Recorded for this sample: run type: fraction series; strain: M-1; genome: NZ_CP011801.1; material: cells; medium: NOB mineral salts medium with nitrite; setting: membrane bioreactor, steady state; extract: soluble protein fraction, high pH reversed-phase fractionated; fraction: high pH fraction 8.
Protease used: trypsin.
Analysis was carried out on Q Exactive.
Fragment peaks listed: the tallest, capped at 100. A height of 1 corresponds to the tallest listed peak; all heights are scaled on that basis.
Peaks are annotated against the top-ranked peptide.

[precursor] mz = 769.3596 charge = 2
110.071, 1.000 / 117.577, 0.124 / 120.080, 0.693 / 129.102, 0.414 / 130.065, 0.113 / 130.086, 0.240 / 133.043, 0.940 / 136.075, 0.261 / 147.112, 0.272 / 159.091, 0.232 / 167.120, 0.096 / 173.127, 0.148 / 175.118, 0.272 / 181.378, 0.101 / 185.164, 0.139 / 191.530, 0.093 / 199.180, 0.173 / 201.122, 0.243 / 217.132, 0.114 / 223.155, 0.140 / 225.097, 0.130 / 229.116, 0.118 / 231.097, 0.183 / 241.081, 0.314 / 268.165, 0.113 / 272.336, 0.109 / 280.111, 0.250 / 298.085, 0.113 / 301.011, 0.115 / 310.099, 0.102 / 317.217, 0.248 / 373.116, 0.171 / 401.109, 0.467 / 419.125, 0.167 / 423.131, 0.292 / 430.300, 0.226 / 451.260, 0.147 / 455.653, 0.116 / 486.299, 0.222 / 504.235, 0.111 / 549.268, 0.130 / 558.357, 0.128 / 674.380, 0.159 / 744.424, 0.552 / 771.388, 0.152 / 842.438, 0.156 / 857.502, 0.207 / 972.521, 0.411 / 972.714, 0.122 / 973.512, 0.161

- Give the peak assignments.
  147.112 = y1, 317.217 = y3, 430.300 = y4, 558.357 = y5, 744.424 = y7, 857.502 = y8, 972.521 = y9, 419.125 = b3, 129.102 = y1-18, 130.086 = y1-17, 241.081 = b2-18, 401.109 = b3-18, 231.097 = a2, 423.131 = int. C(cam)FD, 120.080 = imm. F, 133.043 = imm. C(cam)

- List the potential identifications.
  EEC(cam)FDIADQLGIK (0.99)